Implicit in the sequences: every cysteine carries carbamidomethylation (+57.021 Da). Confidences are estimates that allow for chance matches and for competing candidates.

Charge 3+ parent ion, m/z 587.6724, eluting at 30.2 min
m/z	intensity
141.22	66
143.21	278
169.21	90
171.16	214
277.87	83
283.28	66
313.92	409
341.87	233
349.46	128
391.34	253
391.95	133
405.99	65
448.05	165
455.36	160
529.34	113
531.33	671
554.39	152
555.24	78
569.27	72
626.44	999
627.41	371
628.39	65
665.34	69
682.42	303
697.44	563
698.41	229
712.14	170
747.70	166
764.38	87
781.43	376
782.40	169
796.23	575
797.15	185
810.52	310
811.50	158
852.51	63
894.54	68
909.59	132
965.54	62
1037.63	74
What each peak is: no assignments
Matches:
1. VAPANTAVQVIAPPERK (weak, 60%)
2. none of these (weak, 40%)
Neutral mass: 1759.995 Da

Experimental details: Recorded for this sample: run type: standard. MS/MS fragmentation: HCD. Source: synthetic peptides.